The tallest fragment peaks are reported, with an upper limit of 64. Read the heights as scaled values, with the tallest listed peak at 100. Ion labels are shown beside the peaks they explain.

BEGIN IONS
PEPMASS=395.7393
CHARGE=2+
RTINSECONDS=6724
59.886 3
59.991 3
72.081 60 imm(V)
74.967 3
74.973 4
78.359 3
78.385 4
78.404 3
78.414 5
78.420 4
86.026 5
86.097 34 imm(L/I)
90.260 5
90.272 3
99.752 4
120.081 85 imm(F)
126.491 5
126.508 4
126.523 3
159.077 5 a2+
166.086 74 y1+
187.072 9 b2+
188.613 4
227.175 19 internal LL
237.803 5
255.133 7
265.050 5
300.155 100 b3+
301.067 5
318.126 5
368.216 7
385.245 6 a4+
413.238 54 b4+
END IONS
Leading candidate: DALLLVF (0.65)

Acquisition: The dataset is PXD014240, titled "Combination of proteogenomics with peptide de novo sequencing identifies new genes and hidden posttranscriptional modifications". The sample was obtained from Sordaria macrospora. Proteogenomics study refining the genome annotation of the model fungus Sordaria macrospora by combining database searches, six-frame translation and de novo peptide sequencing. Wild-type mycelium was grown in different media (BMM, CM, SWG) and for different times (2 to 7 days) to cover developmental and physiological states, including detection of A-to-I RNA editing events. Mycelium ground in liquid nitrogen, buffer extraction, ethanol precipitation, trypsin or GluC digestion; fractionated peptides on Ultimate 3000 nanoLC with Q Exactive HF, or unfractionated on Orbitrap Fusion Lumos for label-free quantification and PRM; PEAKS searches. Experimental condition: strain: R19027 (wild type); genotype: wild type; genome: PRJNA391581; material: mycelium; time: 7 days; medium: BMM liquid medium; method: trypsin digestion, pH 8. Protease: trypsin.